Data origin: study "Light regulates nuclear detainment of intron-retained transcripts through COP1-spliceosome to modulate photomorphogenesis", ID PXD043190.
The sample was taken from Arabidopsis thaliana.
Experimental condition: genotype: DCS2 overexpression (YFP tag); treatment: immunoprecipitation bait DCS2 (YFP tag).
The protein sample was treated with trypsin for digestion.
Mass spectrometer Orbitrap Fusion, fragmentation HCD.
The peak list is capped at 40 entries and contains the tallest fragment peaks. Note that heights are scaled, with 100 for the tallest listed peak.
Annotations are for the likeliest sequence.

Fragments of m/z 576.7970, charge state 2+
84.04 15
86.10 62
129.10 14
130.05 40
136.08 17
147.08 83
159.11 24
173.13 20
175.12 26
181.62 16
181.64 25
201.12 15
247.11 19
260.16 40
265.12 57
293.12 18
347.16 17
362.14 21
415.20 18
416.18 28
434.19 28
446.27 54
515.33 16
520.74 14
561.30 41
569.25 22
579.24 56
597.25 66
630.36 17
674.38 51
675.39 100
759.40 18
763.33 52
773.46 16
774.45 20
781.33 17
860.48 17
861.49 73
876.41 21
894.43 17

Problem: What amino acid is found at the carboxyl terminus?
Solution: Arginine [R].

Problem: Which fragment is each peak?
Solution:
175.12,y1
446.27,y4
561.30,y5
674.38,y6
773.46,y7
860.48,y8
293.12,b2
362.14,b3-H2O
265.12,a2
84.04,immonium E-H2O
86.10,immonium L/I
136.08,immonium Y

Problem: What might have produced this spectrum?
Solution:
  EYSVLDGITR	0.99